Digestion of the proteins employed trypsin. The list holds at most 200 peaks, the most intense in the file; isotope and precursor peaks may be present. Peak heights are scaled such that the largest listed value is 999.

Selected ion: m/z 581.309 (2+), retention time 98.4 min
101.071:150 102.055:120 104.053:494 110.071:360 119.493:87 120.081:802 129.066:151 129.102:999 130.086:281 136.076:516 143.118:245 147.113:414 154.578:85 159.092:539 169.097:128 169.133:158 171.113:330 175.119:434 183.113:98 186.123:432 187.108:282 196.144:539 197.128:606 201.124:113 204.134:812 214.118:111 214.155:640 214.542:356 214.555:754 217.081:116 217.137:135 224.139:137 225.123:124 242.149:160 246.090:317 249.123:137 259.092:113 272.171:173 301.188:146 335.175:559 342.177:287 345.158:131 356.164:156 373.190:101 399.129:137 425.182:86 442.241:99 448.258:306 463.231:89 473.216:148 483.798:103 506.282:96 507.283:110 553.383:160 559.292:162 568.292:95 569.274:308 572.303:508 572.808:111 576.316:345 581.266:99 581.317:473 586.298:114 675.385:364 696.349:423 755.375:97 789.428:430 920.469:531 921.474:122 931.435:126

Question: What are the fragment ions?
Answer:
- 147.113: y1
- 204.134: y2
- 335.175: y3
- 448.258: y4
- 576.316: y5
- 675.385: y6
- 789.428: y7
- 920.469: y8
- 242.149: b2
- 373.190: b3
- 586.298: b5
- 129.102: y1-H2O
- 130.086: y1-NH3
- 186.123: y2-H2O
- 187.108: y2-NH3
- 559.292: y5-NH3
- 224.139: b2-H2O
- 225.123: b2-NH3
- 356.164: b3-NH3
- 568.292: b5-H2O
- 569.274: b5-NH3
- 696.349: b6-H2O
- 101.071: a1
- 214.155: a2
- 572.303: parent-H2O++
- 214.118: int. NV
- 246.090: int. MN
- 342.177: int. NVQ
- 345.158: int. MNV
- 473.216: int. MNVQ
- 104.053: imm. M
- 572.808: parent-H2O++ isotope
- 921.474: y8 isotope

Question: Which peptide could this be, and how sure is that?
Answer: QLMNVQIMGK
Chance of being right: 99%

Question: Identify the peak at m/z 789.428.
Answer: The ion y7 accounts for m/z 789.428: the last 7 residues (NVQIMGK), charge 1+.